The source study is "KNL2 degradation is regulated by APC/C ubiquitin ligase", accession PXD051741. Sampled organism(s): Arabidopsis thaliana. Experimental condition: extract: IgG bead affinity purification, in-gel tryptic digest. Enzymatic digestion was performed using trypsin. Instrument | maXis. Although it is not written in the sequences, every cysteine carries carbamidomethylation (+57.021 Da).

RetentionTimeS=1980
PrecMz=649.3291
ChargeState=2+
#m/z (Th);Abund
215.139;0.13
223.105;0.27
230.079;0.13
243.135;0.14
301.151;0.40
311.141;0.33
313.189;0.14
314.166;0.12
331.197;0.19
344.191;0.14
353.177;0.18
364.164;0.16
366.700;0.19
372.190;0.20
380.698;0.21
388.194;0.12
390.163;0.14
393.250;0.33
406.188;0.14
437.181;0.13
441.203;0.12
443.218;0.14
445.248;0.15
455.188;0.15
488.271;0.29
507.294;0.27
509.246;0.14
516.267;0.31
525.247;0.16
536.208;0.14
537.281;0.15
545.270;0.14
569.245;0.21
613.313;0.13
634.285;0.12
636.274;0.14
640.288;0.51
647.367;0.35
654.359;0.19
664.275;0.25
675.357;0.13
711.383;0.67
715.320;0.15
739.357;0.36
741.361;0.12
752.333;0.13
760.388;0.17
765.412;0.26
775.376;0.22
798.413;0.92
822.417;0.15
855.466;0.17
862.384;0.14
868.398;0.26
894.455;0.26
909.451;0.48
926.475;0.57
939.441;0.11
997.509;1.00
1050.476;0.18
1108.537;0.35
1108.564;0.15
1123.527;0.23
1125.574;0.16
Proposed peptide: TAQAQSGFNFVK - 99%
PTMs: none
Elemental formula: C58H88N16O18
Theoretical neutral mass: 1296.6463 Da
Mass error: -2.0 ppm
Explained intensity: 37%
Bond coverage: 8 of 11
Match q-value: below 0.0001
Neutral mass: 1296.644 Da
Annotation: {"301.15": "b3", "344.19": "a4", "372.19": "b4", "393.25": "y3", "507.29": "y4", "654.36": "y5", "711.38": "y6", "798.41": "y7", "909.45": "y8-17", "926.48": "y8", "997.51": "y9", "1108.54": "y10-17", "1125.57": "y10"}